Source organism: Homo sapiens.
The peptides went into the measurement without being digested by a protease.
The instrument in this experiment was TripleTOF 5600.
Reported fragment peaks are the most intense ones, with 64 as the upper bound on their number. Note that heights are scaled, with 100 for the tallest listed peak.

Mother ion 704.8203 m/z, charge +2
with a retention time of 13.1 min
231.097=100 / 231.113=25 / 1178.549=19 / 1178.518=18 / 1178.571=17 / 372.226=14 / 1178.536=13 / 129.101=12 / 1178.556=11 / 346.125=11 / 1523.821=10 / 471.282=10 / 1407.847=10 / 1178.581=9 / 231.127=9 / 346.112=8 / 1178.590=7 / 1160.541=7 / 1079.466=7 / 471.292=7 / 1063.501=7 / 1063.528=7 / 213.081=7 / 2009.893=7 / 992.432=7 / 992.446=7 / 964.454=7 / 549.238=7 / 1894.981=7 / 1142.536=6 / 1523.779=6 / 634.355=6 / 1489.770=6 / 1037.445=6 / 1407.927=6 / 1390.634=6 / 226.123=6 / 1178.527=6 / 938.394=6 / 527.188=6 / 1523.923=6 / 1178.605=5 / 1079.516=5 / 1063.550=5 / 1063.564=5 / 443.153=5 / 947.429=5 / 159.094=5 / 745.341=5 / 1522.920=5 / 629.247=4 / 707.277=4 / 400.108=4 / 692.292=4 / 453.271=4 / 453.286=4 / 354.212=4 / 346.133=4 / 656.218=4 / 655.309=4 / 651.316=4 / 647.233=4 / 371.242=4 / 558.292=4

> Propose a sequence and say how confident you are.
#1 VSGKVYQWDDPD [very strong]

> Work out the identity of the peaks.
y2 (231.097); b10 (1178.549); b4 (372.226); y3 (346.125); b10-H2O (1160.541); b5 (471.292); b9 (1063.528); b6 (634.355); b3-H2O (226.123); imm. W (159.094); b5-H2O (453.286); b4-H2O (354.212); y5 (647.233)

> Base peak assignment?
The signal at m/z 231.097 is annotated y2: the last 2 residues (PD), charge 1+.

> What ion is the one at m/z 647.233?
m/z 647.233 is y5: the last 5 residues (WDDPD), charge 1+.

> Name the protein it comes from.
Fatty acid synthase (FASN, P49327), residues 954 to 965.

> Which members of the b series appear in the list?
b4, b5, b6, b9 and b10.